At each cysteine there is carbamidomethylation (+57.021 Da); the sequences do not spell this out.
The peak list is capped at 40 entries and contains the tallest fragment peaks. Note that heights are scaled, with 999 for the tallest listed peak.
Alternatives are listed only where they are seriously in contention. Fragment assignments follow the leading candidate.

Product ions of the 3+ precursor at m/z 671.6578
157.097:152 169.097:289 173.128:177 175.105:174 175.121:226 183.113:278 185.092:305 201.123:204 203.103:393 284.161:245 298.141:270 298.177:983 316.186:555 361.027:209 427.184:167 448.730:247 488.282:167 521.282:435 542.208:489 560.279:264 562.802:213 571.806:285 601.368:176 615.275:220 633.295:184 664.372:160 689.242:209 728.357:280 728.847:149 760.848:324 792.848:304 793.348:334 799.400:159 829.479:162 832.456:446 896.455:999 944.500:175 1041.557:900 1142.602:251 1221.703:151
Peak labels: 175.105 [a(2)]; 185.092 [b(2)-H2O]; 203.103 [b(2)]; 298.141 [internal-PAE]; 298.177 [b(3)-H2O]; 316.186 [b(3)]; 427.184 [internal-PAEE]; 448.730 [y(8)^2]; 542.208 [internal-PAEED]; 615.275 [y(5)]; 689.242 [internal-PAEEDM[Oxidation]]; 728.357 [y(6)]; 760.848 [y(14)-CH4SO^2]; 792.848 [y(14)^2]; 793.348 [y(14)^2 M+1]; 799.400 [y(7)]; 832.456 [y(8)-CH4SO]; 896.455 [y(8)]
Rank 1: TTILPAEEDM[Oxidation]PAIM[Oxidation]SSFK
Conf.: probable
Molecular formula: C87H141N19O31S2; Matched intensity: 56%; Bond coverage: 7 of 17; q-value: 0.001; Residues whose order the peaks leave open: P5-M10, M14-K18

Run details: Sampled organism(s): Nicotiana benthamiana. Sample details: material: leaf; treatment: biotin labelling; time: 2 h; extract: streptavidin enrichment of biotinylated proteins. Digested with trypsin. The instrument was Q Exactive, and the fragmentation method was HCD.